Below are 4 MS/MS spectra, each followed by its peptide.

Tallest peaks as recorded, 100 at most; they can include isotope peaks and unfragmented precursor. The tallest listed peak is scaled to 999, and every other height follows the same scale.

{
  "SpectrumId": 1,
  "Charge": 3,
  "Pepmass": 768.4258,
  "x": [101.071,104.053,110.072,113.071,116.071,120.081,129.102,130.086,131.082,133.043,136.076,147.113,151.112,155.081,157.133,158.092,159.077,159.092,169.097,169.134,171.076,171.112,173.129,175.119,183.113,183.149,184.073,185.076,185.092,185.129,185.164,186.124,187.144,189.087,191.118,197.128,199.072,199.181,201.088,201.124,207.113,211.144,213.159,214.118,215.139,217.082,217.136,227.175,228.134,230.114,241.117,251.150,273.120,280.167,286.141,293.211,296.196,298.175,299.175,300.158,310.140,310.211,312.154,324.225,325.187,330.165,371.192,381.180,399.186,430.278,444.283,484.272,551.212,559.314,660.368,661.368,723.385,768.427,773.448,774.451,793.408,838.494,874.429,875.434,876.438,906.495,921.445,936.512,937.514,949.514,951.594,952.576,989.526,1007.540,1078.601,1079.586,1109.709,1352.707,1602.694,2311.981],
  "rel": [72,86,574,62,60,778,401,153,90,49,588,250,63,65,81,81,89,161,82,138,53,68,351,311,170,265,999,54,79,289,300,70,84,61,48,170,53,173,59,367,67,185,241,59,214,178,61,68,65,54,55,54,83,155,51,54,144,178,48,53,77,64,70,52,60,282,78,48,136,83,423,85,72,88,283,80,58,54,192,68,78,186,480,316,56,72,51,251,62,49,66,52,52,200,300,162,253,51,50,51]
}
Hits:
1) TVAKPILDILAEMIAYDPSLK via the M+2 peak | 90%
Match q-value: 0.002
Order not shown by the fragments: T1-V2, A3-D8, L10-M13, A15-Y16, P18-L20
Explained peaks: Imm-Y = 136.076, y4 = 444.283, y1-H2O = 129.102, b2 = 201.124, a2 = 173.129, y1 = 147.113, b8 = 838.494, PSL internal = 298.175, b2-H2O = 183.113, PSL-H2O internal = 280.167, y1-NH3 = 130.086, y5 = 559.314, Imm-M = 104.053, y7 = 793.408, y8 = 906.495, b9 = 951.594, y13-H2O++ = 723.385, PSL internal M+1 = 299.175

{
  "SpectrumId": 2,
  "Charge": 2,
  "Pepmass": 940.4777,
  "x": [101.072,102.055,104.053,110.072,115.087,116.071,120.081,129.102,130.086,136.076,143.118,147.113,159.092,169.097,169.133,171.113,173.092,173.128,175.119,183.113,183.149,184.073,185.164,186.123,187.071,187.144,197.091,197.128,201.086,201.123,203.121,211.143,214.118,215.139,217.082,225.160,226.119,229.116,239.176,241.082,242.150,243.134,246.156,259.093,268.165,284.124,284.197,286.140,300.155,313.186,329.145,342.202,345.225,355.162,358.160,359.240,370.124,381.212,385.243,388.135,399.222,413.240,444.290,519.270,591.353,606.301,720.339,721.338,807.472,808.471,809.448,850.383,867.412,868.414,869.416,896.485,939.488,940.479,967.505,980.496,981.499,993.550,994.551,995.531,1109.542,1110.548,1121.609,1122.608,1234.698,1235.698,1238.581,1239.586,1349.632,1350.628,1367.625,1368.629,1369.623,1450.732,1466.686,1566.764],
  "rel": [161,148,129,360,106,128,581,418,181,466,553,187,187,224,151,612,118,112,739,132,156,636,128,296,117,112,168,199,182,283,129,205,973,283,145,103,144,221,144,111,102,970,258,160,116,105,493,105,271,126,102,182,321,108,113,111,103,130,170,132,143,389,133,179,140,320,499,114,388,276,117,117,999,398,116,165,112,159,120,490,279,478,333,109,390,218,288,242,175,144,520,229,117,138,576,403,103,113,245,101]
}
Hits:
1) GILEVEEEIFNSC[+57.0215]IAR via the M+1 peak | 90%
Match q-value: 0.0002
Order not shown by the fragments: G1-I2
Explained peaks: y7 = 867.412, y1 = 175.119, b2 = 171.113, Imm-F = 120.081, y11 = 1367.625, a2 = 143.118, y10 = 1238.581, y6 = 720.339, b3 = 284.197, y8 = 980.496, y11 M+1 = 1368.629, y7 M+1 = 868.414, y9 = 1109.542, b4 = 413.240, y5 = 606.301, y8 M+1 = 981.499, y2 = 246.156, y12 = 1466.686, y10 M+1 = 1239.586, y9 M+1 = 1110.548, LEV internal = 342.202, y4 = 519.270, a4 = 385.243, Imm-E = 102.055, EEE internal = 388.135, y7-NH3 = 850.383, y7 M+2 = 869.416, y6 M+1 = 721.338, EVE internal = 358.160, y3 = 359.240, y11 M+2 = 1369.623, EEE-H2O internal = 370.124

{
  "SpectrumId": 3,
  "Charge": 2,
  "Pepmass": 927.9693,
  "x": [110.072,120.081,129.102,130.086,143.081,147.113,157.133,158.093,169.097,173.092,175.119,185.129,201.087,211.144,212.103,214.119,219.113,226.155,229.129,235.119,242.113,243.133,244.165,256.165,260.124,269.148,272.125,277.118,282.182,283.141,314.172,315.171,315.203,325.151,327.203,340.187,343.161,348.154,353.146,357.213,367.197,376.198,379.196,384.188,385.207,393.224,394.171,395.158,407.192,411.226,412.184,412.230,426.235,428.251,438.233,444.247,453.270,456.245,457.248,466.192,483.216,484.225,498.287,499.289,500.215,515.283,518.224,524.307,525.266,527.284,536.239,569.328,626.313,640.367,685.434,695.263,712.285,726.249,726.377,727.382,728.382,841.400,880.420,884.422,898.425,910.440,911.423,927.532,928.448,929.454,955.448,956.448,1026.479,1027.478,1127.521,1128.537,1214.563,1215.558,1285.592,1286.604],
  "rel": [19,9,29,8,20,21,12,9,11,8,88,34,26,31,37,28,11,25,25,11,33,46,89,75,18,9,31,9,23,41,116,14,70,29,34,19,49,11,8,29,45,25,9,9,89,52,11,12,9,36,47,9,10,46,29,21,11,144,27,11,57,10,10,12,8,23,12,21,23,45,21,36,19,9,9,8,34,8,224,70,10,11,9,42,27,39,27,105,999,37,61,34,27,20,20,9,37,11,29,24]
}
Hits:
1) AALEAIASTAGGDPNAEAPK via the M+1 peak | 99%
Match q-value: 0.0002
Order not shown by the fragments: P14-N15
Explained peaks: y7 = 726.377, b5 = 456.245, ALE internal = 314.172, b4 = 385.207, y2 = 244.165, b3 = 256.165, y7 M+1 = 727.382, y3 = 315.203, y10 = 955.448, PNAEA internal = 483.216, PNAE internal = 412.184, a5 = 428.251, LE internal = 243.133, b4-H2O = 367.197, PNA internal = 283.141, PN internal = 212.103, y13 = 1214.563, b6 = 569.328, AL internal = 185.129, y10 M+1 = 956.448, AST-H2O internal = 242.113, AEA internal = 272.125, y14 = 1285.592, b5-H2O = 438.233, a4 = 357.213, y1-H2O = 129.102, y9 = 898.425, b5 M+1 = 457.248, y11 = 1026.479, EA internal = 201.087, y2-H2O = 226.155, y14 M+1 = 1286.604, y5 = 515.283, y4 = 444.247, y1 = 147.113, y11 M+1 = 1027.478, y12 = 1127.521, b2 = 143.081, AST internal = 260.124, AL-CO internal = 157.133, y13 M+1 = 1215.558, y8 = 841.400, AP internal = 169.097, y7 M+2 = 728.382, y4-H2O = 426.235, b7 = 640.367, y9-H2O = 880.420, y1-NH3 = 130.086, TA internal = 173.092

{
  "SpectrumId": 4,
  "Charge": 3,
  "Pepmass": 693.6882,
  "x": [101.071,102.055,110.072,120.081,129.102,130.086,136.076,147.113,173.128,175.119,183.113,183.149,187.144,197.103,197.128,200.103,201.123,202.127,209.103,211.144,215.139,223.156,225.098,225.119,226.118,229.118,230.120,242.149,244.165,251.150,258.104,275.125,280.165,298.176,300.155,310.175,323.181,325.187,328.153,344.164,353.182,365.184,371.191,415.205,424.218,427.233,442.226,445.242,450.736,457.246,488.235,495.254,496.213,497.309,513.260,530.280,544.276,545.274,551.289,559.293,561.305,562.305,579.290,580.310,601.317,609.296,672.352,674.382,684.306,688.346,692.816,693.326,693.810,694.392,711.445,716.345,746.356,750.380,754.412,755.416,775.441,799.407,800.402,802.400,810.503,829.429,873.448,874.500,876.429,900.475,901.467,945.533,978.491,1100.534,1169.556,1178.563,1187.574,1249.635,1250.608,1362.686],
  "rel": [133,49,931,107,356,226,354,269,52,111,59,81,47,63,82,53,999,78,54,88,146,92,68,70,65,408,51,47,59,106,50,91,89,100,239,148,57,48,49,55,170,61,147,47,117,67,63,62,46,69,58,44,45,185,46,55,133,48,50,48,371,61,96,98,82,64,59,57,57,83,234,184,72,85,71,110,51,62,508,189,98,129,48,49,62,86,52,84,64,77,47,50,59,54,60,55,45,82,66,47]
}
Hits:
1) DLAAAHHLAAESHPLSFYK via the M+1 peak | 99%
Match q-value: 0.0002
Order not shown by the fragments: D1-L2, A10-E11, P14-L15
Explained peaks: a2 = 201.123, Imm-H = 110.072, y6 = 754.412, b2 = 229.118, y1-H2O = 129.102, Imm-Y = 136.076, y1 = 147.113, b3 = 300.155, y1-NH3 = 130.086, y6 M+1 = 755.416, b4-H2O = 353.182, y2 = 310.175, b4 = 371.191, y4 = 544.276, b5-H2O = 424.218, b7 = 716.345, Imm-F = 120.081, HL internal = 251.150, PLS internal = 298.176, b6 = 579.290, HL-CO internal = 223.156, HH internal = 275.125, PLS-H2O internal = 280.165, PL internal = 211.144, b8 = 829.429, a7 = 688.346, y11 = 1249.635, PL-CO internal = 183.149, a2 M+1 = 202.127, b9 = 900.475, y3 = 457.246, SH internal = 225.098, SH-CO internal = 197.103, b5 = 442.226, PLSF internal = 445.242, y13++ = 750.380, b12-H2O = 1169.556, y8 = 978.491, y10 = 1178.563, b11 = 1100.534, AH internal = 209.103, y7-H2O = 873.448, b2 M+1 = 230.120, a6 = 551.289, b16-H2O++ = 802.400, Imm-E = 102.055, y12 = 1362.686, b9++ = 450.736, b12 = 1187.574

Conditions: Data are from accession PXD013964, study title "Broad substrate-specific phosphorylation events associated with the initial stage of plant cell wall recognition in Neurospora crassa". Taxonomy: Neurospora crassa. The study asks how Neurospora crassa changes protein phosphorylation in the first minutes after sensing plant cell wall-related sugars. Sucrose-grown wild-type mycelium was starved briefly, then shifted for 2 min to D-galacturonic acid plus L-rhamnose, D-glucose, D-xylose, cellobiose or glucomannodextrins, or kept for 1 h without carbon, with 4 biological replicates. Global proteome and IMAC-enriched phosphoproteome were measured label-free. The sample: strain: FGSC 2489; genotype: wild type; medium: Vogel's salts, pre-grown on 2% sucrose; treatment: glucomannodextrins; dose: 2 mM; time: 2 minute. Proteolysis was carried out with trypsin. The data come from Q Exactive.